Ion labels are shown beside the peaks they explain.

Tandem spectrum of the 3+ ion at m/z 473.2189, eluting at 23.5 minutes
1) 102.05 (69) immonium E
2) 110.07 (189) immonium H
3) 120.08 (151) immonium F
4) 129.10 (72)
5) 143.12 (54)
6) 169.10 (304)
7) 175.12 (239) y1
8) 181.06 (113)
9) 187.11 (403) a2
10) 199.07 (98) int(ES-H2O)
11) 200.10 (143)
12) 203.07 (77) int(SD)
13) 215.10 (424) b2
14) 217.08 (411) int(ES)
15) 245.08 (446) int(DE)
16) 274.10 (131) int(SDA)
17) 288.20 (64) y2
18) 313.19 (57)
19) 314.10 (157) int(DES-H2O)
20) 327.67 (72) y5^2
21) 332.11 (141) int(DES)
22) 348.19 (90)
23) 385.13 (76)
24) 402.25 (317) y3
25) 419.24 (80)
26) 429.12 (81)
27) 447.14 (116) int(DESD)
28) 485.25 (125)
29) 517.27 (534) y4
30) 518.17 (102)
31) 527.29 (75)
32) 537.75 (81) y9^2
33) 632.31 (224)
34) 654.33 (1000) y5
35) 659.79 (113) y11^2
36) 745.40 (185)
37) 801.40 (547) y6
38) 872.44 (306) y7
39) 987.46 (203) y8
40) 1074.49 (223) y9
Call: VDESDAFHDNLR
Est. probability: 99%
Other candidates: none in contention
Formula: C59H88N18O23
Protein match: Serglycin (SRGN, P10124)
Residues: 123-134
Order taken from the database: none

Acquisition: This sample is of Homo sapiens origin. The sample: clinical group: histologically normal; time: adult; material: platelets; extract: basic reversed-phase peptide fractionation; method: basic reversed-phase fractionation, LTQ Orbitrap Velos; fraction: 10. Fragmentation type: HCD.